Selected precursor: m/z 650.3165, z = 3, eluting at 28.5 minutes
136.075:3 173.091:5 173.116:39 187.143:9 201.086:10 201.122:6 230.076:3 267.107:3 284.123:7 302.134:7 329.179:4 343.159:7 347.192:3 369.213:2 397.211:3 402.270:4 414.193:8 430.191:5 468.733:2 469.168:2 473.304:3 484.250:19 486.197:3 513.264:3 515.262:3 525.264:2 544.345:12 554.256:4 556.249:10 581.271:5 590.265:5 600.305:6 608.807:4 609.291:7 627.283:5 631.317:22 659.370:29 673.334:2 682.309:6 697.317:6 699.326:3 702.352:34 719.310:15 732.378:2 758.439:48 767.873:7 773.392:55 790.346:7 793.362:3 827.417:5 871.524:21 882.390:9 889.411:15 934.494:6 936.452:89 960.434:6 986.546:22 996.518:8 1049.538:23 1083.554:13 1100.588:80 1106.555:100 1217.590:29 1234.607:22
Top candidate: AETIDGQQGLYAAFHEAK
Probability: 0.99
Alternative assignments: n/a
Modifications: none
Chemical formula: C86H129N23O29
Matched intensity: 53%
Bond coverage: 12 of 17
Identified fragments: 136.075 [Imm-Y], 173.091 [a2], 201.086 [b2], 201.122 [y2-NH3], 267.107 [int. HE], 284.123 [b3-H2O], 302.134 [b3], 329.179 [y3-H2O], 347.192 [y3], 397.211 [b4-H2O], 468.733 [y8++], 484.250 [y4], 608.807 [y11-H2O++], 631.317 [y5], 673.334 [y12-NH3++], 697.317 [b7-H2O], 702.352 [y6], 767.873 [y14++], 773.392 [y7], 793.362 [b15-NH3++], 882.390 [b9-H2O], 936.452 [y8], 1049.538 [y9], 1106.555 [y10], 1217.590 [y11-NH3], 1234.607 [y11]
Further peaks fit a co-eluting peptide: TVNDLVDAAGVVK, charge 2, m/z 650.86; its peaks: 402.270 [y4], 430.191 [b4], 473.304 [y5], 544.345 [y6], 659.370 [y7], 758.439 [y8], 871.524 [y9], 986.546 [y10], 1100.588 [y11]

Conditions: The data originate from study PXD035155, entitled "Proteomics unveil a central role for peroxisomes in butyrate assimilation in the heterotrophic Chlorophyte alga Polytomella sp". Material from Polytomella sp. SAG 198.80 was analysed. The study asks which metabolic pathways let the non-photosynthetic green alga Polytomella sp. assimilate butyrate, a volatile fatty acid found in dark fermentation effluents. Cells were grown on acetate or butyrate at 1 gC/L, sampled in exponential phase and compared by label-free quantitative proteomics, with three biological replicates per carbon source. The sample: strain: SAG 198.80; material: cells; medium: HBP medium with butyrate (1 gC/L); time: exponential growth phase. Enzymatic digestion was performed using trypsin. Spectra from Q Exactive HF.